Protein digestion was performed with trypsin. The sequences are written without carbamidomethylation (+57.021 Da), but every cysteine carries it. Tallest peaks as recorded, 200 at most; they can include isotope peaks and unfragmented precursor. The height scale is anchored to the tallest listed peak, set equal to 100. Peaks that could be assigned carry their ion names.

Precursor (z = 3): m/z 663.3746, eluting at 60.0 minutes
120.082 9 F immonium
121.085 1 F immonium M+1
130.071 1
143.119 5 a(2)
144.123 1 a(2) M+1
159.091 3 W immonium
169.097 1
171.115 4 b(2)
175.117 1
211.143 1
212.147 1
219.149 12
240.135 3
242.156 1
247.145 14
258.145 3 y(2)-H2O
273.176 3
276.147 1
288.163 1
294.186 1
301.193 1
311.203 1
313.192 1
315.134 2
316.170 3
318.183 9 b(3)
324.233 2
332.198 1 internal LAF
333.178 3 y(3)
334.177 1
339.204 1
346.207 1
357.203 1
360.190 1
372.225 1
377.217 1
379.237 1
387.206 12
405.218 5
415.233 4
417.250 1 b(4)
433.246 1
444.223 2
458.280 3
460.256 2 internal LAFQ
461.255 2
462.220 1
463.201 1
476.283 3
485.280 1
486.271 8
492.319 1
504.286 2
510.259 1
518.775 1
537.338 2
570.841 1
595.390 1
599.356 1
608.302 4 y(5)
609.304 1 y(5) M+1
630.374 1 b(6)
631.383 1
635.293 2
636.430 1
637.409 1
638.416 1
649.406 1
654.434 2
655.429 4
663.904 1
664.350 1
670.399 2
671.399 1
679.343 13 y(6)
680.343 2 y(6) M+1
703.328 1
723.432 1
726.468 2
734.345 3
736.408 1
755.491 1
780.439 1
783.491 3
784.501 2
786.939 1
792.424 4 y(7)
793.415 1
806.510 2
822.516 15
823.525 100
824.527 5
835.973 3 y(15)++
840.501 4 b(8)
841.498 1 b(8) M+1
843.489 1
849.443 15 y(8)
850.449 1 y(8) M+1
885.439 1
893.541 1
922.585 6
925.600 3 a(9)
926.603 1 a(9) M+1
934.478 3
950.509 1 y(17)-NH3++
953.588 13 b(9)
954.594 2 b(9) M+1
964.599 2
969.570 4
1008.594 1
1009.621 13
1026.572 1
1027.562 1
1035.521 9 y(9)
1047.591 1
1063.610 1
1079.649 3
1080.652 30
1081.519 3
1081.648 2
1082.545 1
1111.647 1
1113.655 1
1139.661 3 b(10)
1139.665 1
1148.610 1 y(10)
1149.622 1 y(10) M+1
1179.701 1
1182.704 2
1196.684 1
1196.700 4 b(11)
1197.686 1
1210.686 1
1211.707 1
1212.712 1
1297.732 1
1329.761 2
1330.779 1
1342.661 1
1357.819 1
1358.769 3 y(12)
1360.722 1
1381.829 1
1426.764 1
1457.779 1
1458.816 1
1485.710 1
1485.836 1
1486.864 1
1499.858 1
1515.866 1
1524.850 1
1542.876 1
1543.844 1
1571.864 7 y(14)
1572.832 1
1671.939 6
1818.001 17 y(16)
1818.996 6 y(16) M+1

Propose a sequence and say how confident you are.
1. AVFVGRPIIWGLAFQGEK [99%]

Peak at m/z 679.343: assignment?
The annotation at m/z 679.343 is y(6), which stands for the last 6 residues (AFQGEK), charge 1+.

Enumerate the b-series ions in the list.
b2, b3, b4, b6, b8, b9, b10 and b11.